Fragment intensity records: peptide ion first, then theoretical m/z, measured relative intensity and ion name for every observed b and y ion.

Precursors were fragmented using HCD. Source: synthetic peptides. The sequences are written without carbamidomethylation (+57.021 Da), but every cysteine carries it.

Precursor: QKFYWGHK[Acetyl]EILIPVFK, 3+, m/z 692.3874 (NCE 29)
147.113 19 y1
197.128 9 y3(2+)
257.161 1 b2
294.181 47 y2
393.250 3 y3
404.229 7 b3
490.302 100 y4
559.283 3 b8(2+)
564.855 8 y9(2+)
567.293 2 b4
603.386 19 y5
623.804 4 b9(2+)
633.384 23 y10(2+)
661.895 37 y11(2+)
716.471 23 y6
736.888 9 b11(2+)
754.935 45 y12(2+)
793.430 12 b12(2+)
829.555 22 y7
836.466 43 y13(2+)
841.956 1 b13(2+)
891.490 1 b14(2+)
910.001 82 y14(2+)
947.452 8 b7
958.597 25 y8
974.048 4 y15(2+)
1128.703 14 y9
1322.783 3 y11

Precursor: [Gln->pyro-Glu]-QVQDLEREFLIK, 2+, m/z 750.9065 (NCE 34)
147.113 100 y1
211.108 9 b2
260.197 67 y2
339.166 23 b3
373.281 11 y3
403.250 2 y6(2+)
426.714 4 b7(2+)
454.193 25 b4
491.235 5 b8(2+)
520.349 6 y4
524.313 16 y8(2+)
564.770 1 b9(2+)
567.277 7 b5
581.827 2 y9(2+)
645.856 3 y10(2+)
649.392 1 y5
696.320 2 b6
805.493 4 y6
852.421 6 b7
934.536 5 y7
981.464 24 b8
1047.620 3 y8
1128.532 32 b9
1162.647 5 y9
1241.616 52 b10
1354.700 16 b11

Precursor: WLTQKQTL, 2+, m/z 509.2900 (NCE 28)
132.102 10 y1
233.150 19 y2
300.171 34 b2
359.708 3 y6(2+)
361.208 4 y3
393.219 1 b6(2+)
401.218 5 b3
443.743 7 b7(2+)
489.303 21 y4
529.277 2 b4
617.362 12 y5
657.372 5 b5
718.409 100 y6
785.430 13 b6
831.493 26 y7
886.478 8 b7

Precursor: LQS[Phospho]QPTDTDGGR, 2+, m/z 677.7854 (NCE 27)
175.119 6 y1
242.150 32 b2
289.162 8 y3
404.189 4 y4
409.148 6 b3
409.686 7 y8(2+)
505.237 9 y5
537.207 4 b4
621.243 6 y11(2+)
721.311 5 y7
818.364 100 y8
946.422 12 y9
1113.421 21 y10

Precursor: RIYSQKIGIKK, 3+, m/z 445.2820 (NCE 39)
147.113 85 y1
223.160 1 y4(2+)
270.192 56 b2
275.208 100 y2
279.702 3 y5(2+)
343.750 2 y6(2+)
388.292 12 y3
388.724 2 b6(2+)
433.256 82 b3
445.313 77 y4
473.777 20 b8(2+)
520.288 87 b4
530.319 2 b9(2+)
558.397 48 y5
594.367 2 b10(2+)
648.346 81 b5
686.492 10 y6
776.441 45 b6
889.525 3 b7
946.547 12 b8
1059.631 2 b9

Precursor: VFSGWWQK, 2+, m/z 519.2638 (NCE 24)
147.113 3 y1
247.144 26 b2
275.171 3 y2
334.176 3 b3
396.195 2 y6(2+)
461.251 4 y3
469.730 5 y7(2+)
647.330 3 y4
704.352 11 y5
791.383 100 y6
938.452 20 y7

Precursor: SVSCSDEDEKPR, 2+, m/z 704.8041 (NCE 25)
187.108 13 b2
272.172 15 y2
274.140 5 b3
400.267 7 y3
434.170 2 b4
529.309 9 y4
568.238 14 y9(2+)
611.754 100 y10(2+)
636.229 2 b6
644.336 4 y5
661.288 4 y11(2+)
773.379 6 y6
880.299 4 b8
888.406 7 y7
975.438 16 y8
1009.341 3 b9
1135.468 7 y9
1137.436 3 b10
1222.500 26 y10

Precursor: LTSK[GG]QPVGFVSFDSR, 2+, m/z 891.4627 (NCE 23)
262.151 16 y2
377.178 4 y3
524.246 5 y4
544.309 11 b4
611.278 18 y5
672.367 59 b5
710.347 9 y6
740.881 6 y12(2+)
784.397 17 y13(2+)
834.921 12 y14(2+)
857.415 6 y7
868.489 18 b7
914.437 30 y8
925.510 5 b8
1013.505 3 y9
1072.579 6 b9
1110.558 100 y10
1238.616 20 y11
1405.747 2 b12
1520.774 4 b13

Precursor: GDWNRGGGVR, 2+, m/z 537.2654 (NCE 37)
173.056 3 b2
175.119 29 y1
301.180 3 y6(2+)
331.209 2 y3
358.202 3 y7(2+)
359.135 2 b3
388.230 4 y4
445.252 27 y5
451.241 100 y8(2+)
629.279 3 b5
743.322 2 b7
800.343 9 b8
899.412 5 b9

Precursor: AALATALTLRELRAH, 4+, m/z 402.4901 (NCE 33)
143.081 29 b2
156.077 28 y1
227.114 7 y2
248.653 5 y4(2+)
256.166 9 b3
370.224 7 y9(3+)
383.215 2 y3
391.225 3 y6(2+)
447.767 6 y7(2+)
496.299 10 y4
498.291 42 y8(2+)
499.287 2 b6
554.833 74 y9(2+)
590.352 99 y10(2+)
612.869 1 b12(2+)
625.342 5 y5
640.875 100 y11(2+)
676.394 77 y12(2+)
732.936 2 y13(2+)
1108.659 1 y9

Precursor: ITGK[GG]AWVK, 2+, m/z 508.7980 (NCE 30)
147.113 24 y1
215.139 26 b2
246.181 8 y2
373.221 4 y5(2+)
401.732 7 y6(2+)
432.261 11 y3
452.256 30 y7(2+)
503.298 14 y4
514.298 4 b4
585.336 2 b5
745.436 10 y5
771.415 5 b6
802.457 100 y6
870.483 5 b7
903.505 89 y7

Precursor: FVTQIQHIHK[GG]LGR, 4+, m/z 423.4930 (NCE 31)
175.119 5 y1
232.140 17 y2
242.145 6 y5(3+)
247.144 18 b2
294.185 3 y4(2+)
325.526 1 y7(3+)
345.224 24 y3
348.192 1 b3
362.714 17 y5(2+)
405.907 3 y9(3+)
419.256 12 y6(2+)
448.593 3 y10(3+)
482.276 23 y11(3+)
487.786 56 y7(2+)
515.299 4 y12(3+)
551.815 23 y8(2+)
587.362 29 y4
608.357 100 y9(2+)
672.386 19 y10(2+)
717.393 1 b6
722.910 24 y11(2+)
724.421 52 y5
837.505 19 y6
974.564 13 y7
1102.623 2 y8